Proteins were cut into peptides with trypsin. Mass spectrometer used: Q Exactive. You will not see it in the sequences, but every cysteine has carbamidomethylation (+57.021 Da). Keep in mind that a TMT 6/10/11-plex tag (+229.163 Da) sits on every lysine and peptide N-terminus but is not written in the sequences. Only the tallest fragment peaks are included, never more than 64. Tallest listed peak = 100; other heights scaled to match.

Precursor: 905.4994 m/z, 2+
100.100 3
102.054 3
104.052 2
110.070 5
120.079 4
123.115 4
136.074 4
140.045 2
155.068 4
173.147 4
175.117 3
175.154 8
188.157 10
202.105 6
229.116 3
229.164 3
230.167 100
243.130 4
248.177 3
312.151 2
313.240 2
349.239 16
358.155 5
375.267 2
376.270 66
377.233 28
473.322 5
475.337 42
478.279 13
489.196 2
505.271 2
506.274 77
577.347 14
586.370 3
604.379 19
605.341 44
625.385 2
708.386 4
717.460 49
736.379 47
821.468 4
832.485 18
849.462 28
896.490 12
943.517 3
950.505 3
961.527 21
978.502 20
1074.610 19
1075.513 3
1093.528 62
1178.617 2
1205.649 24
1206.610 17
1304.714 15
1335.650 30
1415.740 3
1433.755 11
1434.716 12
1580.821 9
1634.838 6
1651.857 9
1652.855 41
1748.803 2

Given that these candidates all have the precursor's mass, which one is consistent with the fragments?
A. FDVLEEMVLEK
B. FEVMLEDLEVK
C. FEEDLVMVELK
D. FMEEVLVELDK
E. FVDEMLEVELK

It is B, FEVMLEDLEVK.

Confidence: 0.90
Explained peaks: 102.05: imm E, 104.05: imm M, 120.08: imm F, 229.12: int(EV), 230.17: whole tag, 243.13: int(LE), 349.24: a1, 358.16: int(LED), 376.27: y1, 377.23: b1, 475.34: y2, 478.28: a2, 489.20: int(MLED), 506.27: b2, 577.35: a3, 586.37: y3-H2O, 604.38: y3, 605.34: b3, 708.39: a4, 717.46: y4, 736.38: b4, 821.47: a5, 832.49: y5, 849.46: b5, 896.49: parent-H2O^2, 943.52: y6-H2O, 950.51: a6, 961.53: y6, 978.50: b6, 1074.61: y7, 1075.51: b7-H2O, 1093.53: b7, 1178.62: a8, 1205.65: y8, 1206.61: b8, 1304.71: y9, 1335.65: b9, 1415.74: y10-H2O, 1433.76: y10, 1434.72: b10